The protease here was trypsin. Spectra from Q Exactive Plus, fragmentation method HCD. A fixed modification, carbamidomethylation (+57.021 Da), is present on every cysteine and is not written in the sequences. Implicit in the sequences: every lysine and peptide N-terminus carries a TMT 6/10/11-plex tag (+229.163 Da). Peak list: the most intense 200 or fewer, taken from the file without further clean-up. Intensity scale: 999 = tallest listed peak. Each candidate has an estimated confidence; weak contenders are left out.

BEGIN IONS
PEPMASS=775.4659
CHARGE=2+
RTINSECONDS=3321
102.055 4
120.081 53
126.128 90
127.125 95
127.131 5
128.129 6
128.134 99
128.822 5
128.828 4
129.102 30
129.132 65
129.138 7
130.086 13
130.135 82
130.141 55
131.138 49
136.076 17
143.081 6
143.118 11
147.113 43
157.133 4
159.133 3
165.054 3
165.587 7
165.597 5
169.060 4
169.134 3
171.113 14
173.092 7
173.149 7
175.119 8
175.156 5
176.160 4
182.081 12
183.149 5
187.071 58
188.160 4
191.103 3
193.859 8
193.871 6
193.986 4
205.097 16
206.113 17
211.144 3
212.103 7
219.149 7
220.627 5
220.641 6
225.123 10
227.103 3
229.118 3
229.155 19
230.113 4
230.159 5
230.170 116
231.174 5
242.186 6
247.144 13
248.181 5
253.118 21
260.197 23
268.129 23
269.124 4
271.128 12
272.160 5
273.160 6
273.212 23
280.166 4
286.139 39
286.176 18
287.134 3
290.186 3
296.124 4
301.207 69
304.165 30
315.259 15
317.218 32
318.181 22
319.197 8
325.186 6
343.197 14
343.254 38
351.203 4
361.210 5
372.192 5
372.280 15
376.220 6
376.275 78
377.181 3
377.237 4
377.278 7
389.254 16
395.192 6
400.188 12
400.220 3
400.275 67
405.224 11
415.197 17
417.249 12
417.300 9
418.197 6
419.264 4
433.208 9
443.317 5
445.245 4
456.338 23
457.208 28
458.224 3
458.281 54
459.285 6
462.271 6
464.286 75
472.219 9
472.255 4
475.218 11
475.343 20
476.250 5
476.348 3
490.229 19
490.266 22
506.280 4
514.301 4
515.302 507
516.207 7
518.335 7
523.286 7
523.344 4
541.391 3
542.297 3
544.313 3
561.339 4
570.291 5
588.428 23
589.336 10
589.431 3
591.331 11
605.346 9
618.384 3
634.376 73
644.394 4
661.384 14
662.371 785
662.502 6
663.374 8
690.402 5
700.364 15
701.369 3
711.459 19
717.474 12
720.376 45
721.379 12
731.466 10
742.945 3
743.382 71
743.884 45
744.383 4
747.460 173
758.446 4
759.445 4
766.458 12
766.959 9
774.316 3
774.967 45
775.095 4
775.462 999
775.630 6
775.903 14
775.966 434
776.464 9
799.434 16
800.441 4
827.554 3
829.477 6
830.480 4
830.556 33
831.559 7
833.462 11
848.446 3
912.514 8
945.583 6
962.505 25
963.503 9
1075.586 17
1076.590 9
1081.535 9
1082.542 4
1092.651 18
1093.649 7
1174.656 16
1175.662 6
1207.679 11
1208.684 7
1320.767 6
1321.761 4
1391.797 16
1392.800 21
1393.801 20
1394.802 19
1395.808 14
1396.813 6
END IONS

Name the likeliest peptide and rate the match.
LDFDLELVK
Confidence: secure, 99%

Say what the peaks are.
376.28 = y1, 475.34 = y2, 588.43 = y3, 717.47 = y4, 830.56 = y5, 945.58 = y6, 1092.65 = y7, 1207.68 = y8, 343.25 = b1, 458.28 = b2, 605.35 = b3, 720.38 = b4, 833.46 = b5, 962.51 = b6, 1075.59 = b7, 1174.66 = b8, 464.29 = y6-H2O++, 315.26 = a1, 766.46 = prec-H2O++, 775.46 = prec++, 102.06 = E immonium, 120.08 = F immonium, 230.17 = whole tag, 126.13 = reporter, 127.13 = reporter, 127.13 = reporter, 128.13 = reporter, 128.13 = reporter, 129.13 = reporter, 129.14 = reporter, 130.14 = reporter, 130.14 = reporter, 131.14 = reporter, 231.17 = whole tag 13C, 377.28 = y1 13C, 459.29 = b2 13C, 476.35 = y2 13C, 589.43 = y3 13C, 721.38 = b4 13C, 766.96 = prec-H2O++ 13C, 775.97 = prec++ 13C, 776.46 = prec++ 13C2, 831.56 = y5 13C, 963.50 = b6 13C, 1076.59 = b7 13C, 1093.65 = y7 13C, 1175.66 = b8 13C, 1208.68 = y8 13C

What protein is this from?
Arginine--tRNA ligase (argS, A0ABX6NAA8), residues 416 to 424.